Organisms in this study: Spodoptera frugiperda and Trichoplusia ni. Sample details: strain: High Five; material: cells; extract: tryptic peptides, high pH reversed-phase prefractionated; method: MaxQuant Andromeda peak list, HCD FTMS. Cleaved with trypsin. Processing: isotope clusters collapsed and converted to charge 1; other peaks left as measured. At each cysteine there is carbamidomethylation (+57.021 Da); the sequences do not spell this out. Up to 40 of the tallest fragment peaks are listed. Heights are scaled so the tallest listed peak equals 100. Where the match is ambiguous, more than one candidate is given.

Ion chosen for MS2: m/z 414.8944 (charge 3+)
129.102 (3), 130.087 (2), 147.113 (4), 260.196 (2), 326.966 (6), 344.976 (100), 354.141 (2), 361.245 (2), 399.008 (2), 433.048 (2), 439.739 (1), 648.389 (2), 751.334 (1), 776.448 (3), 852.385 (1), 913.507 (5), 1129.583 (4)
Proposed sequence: LSEHQTSVTLK
Match confidence: almost certain, 99%
Other possibilities: none in contention
Mods: none | Molecular formula: C53H91N15O19 | Monoisotopic mass: 1241.6616 Da | Bond coverage: 7 of 10 | Protein's organism: Trichoplusia ni | Stretches of unproven order: S2-E3, T6-V8
Annotation: 129.102 y1-H2O, 130.087 y1-NH3, 147.113 y1, 260.196 y2, 361.245 y3, 648.389 y6, 776.448 y7, 913.507 y8, 1129.583 y10